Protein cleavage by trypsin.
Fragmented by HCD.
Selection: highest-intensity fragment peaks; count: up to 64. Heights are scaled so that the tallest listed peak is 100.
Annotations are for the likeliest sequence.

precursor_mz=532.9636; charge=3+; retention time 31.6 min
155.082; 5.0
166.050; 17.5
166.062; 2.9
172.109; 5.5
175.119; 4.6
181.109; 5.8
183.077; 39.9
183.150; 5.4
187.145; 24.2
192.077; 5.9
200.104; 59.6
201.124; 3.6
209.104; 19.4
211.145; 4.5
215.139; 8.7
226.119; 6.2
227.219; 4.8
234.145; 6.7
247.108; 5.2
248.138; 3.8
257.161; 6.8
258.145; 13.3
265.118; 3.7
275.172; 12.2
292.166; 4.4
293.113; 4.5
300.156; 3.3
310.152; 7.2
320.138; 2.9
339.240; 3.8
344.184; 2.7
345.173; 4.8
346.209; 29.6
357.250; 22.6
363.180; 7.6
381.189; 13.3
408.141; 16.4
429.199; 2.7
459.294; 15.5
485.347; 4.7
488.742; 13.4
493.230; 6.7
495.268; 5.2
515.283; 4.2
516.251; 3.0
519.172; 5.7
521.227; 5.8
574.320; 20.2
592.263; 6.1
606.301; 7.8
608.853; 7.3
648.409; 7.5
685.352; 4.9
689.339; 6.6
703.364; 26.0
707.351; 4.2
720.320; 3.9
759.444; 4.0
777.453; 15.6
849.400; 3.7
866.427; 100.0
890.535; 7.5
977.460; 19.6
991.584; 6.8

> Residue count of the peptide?
14 residues in total.

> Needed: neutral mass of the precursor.
1595.869 Da, obtained as 3 × (m/z − 1.00728).

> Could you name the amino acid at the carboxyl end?
K, lysine.

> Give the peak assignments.
ion	m/z
y3	357.250
b2	209.104
y6	777.453
b4	381.189
b6	606.301
b4-H2O	363.180
y5	648.409
y7	890.535
y10²⁺	608.853
b3	310.152
y8	991.584
b7-H2O	689.339
a2	181.109
b7-H2O²⁺	345.173
y4	485.347
b7	707.351
y6-H2O	759.444
y3-H2O	339.240
internal TLE	344.184

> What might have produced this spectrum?
AHTAPQTLEYKPIK
Confidence in the match: 0.99
Also possible: none close